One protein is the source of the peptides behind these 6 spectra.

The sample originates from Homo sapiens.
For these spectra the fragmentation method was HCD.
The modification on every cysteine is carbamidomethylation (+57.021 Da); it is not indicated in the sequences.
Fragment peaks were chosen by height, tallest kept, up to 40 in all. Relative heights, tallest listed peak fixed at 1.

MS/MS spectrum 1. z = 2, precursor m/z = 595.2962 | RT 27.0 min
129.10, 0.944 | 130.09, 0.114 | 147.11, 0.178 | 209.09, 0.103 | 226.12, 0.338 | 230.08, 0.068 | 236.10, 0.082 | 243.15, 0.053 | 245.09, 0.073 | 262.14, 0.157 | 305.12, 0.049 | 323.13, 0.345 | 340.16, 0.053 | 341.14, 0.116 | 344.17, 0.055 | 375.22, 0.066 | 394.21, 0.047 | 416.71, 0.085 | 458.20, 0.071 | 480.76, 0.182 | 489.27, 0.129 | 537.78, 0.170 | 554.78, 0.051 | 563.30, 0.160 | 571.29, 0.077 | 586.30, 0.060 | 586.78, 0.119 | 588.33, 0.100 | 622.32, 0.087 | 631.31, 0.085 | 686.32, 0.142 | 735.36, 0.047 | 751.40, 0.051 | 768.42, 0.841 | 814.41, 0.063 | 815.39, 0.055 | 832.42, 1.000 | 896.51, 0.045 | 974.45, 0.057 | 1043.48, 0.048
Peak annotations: y1 +K 147.11, y2 +D 262.14, y3 +L 375.22, y4 +N 489.27, y5 +V 588.33, y6 +M(+15.99) 735.36, y7 +P 832.42, y7++ 416.71, y8++ +K 480.76, y9++ +N 537.78, b2 +DN 230.08, b9 1043.48, y1-H2O 129.10, y1-NH3 130.09, y7-CH4SO 768.42, y7-H2O 814.41, y7-NH3 815.39, y8-CH4SO 896.51, b3-H2O 340.16, b3-NH3 341.14, p-CH4SO++ 563.30, p-NH3++ 586.78, int NK 243.15, int PM(+15.99) 245.09, int PM(+15.99)VN 458.20, int PM(+15.99)VNL 571.29, int PM(+15.99)VNLD 686.32
Top hit: DNKPM(+15.99)VNLDK
Confidence: confident, 99%

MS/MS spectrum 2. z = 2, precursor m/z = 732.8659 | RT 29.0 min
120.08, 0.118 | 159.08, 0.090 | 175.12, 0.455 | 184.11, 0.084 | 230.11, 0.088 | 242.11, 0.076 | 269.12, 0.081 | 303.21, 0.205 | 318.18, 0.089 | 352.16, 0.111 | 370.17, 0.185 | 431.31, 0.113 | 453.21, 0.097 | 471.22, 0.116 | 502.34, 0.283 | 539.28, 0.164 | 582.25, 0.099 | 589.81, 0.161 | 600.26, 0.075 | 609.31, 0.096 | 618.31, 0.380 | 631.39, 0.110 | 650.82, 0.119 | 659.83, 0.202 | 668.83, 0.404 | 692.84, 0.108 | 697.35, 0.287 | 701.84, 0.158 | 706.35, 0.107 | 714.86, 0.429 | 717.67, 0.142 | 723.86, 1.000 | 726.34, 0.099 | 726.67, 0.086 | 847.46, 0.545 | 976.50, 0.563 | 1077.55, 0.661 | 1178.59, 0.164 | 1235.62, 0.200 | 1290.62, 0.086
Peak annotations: y1 +R 175.12, y2 +K 303.21, y3 +K 431.31, y4 +A 502.34, y5 +E 631.39, y7 +DT 847.46, y8 +E 976.50, y9 +T 1077.55, y9++ 539.28, y10 +T 1178.59, y10++ 589.81, y11 +G 1235.62, y11++ 618.31, y12++ +T 668.83, y13++ +G 697.35, b3 +AGT 230.11, b13 1290.62, y11-H2O++ 609.31, y12-H2O++ 659.83, b4-H2O 269.12, b5-H2O 370.17, b6-H2O 471.22, b7-H2O 600.26, p-H2O++ 723.86, int GT 159.08
Top hit: AGTGTTEDTEAKKR
Confidence: confident, 99%

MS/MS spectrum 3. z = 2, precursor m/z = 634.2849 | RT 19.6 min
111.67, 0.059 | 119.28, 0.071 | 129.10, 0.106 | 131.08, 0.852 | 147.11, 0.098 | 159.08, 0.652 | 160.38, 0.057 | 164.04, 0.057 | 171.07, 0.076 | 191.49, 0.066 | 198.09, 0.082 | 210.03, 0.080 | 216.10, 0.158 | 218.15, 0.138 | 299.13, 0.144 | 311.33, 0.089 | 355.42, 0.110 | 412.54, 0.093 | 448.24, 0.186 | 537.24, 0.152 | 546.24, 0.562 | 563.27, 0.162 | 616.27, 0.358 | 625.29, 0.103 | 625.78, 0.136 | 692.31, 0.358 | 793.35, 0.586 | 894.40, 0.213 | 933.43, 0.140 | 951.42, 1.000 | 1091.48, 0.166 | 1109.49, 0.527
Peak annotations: y1 +K 147.11, y2 +A 218.15, y4 +TE 448.24, y5 +D 563.27, y6 +E 692.31, y7 +T 793.35, y8 +T 894.40, y9 +G 951.42, y11 +GT 1109.49, b2 +SA 159.08, b3 +G 216.10, y1-H2O 129.10, y5-NH3 546.24, y11-H2O 1091.48, b3-H2O 198.09, b4-H2O 299.13, a2 131.08
Top hit: SAGTGTTEDTEAK
Confidence: confident, 99%

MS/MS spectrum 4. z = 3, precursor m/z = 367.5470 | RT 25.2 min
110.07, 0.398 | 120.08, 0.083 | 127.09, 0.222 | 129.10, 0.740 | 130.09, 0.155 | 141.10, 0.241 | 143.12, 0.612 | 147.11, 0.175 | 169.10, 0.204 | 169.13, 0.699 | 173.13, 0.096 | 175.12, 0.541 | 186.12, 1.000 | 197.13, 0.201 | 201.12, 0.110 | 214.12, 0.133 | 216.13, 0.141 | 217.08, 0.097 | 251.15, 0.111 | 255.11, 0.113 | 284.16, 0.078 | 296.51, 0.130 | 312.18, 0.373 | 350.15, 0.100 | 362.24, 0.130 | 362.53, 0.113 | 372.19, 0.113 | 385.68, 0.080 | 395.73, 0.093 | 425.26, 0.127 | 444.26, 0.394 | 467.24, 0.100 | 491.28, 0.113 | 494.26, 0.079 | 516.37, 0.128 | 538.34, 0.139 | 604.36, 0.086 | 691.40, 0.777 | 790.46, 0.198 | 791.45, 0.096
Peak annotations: y1 +K 147.11, y3 +SK 362.24, y4 +E 491.28, y5 +L 604.36, y6 +S 691.40, y7 +V 790.46, y7++ 395.73, y8++ +P 444.26, y8+++ 296.51, b2 +NV 214.12, y1-H2O 129.10, y1-NH3 130.09, a2 186.12, int PVS 284.16
Top hit: NVPVSLESKK
Confidence: confident, 99%

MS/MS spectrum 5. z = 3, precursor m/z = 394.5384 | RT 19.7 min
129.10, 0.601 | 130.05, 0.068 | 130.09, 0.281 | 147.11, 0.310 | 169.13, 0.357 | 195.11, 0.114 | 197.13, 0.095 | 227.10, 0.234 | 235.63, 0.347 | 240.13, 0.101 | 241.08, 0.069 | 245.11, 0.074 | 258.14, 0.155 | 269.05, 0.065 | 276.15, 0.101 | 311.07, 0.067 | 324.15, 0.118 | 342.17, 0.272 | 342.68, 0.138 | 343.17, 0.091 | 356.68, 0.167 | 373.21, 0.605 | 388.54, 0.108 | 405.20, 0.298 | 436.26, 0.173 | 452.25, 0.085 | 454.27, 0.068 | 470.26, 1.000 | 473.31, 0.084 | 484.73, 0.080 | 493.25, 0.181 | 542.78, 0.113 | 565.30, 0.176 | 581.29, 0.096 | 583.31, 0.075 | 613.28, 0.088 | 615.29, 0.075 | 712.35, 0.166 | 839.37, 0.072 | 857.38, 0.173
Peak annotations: y1 +K 147.11, y2 +E 276.15, y3 +P 373.21, y4 +P 470.26, y4++ 235.63, y7 +EEE 857.38, y8++ +K 493.25, y9++ +V 542.78, b2 +PV 197.13, b4 +KE 454.27, b5 +E 583.31, b6 +E 712.35, b6++ 356.68, b7++ +P 405.20, y1-H2O 129.10, y1-NH3 130.09, y2-H2O 258.14, y4-H2O 452.25, y5-H2O 581.29, y7-H2O 839.37, y8-NH3++ 484.73, b4-H2O 436.26, b5-H2O 565.30, a2 169.13, p-H2O+++ 388.54, int PP 195.11, int EP 227.10, int EPP 324.15
Top hit: PVKEEEPPEK
Confidence: confident, 99%

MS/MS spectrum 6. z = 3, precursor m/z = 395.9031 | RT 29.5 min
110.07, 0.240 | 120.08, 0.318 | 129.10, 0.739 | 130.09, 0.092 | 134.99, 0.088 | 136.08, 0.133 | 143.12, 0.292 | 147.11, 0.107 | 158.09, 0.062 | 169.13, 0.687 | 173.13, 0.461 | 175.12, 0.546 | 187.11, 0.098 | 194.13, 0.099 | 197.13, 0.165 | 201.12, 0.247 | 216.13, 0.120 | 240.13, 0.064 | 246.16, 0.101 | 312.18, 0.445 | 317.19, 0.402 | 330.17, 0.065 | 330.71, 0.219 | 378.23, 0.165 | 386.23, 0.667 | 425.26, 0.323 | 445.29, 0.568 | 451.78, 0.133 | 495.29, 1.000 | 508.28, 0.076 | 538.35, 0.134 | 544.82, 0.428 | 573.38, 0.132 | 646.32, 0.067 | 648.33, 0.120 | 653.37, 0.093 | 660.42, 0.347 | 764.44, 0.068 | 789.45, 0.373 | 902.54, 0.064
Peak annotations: y1 +R 175.12, y2 +A 246.16, y3 +A 317.19, y4 +K 445.29, y5 +K 573.38, y6 +S 660.42, y6++ 330.71, y7 +E 789.45, y8 +L 902.54, y8++ 451.78, y9++ +S 495.29, y10++ +V 544.82, b2 +PV 197.13, y1-NH3 158.09, y7-H2O++ 386.23, a2 169.13, int SL-CO 173.13, int VS 187.11, int SL 201.12, int SK 216.13, int SLE 330.17
Top hit: PVSLESKKAAR
Confidence: confident, 99%

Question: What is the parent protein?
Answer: SAP domain-containing ribonucleoprotein (SARNP, P82979).

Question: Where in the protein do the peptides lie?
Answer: PVKEEEPPEK (71-80), NVPVSLESKK (111-120), PVSLESKKAAR (113-123), DNKPMVNLDK (140-149), SAGTGTTEDTEAK (187-199), AGTGTTEDTEAKKR (188-201).

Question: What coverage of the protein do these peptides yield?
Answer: Residue count: 48 covered of 210 total (23%).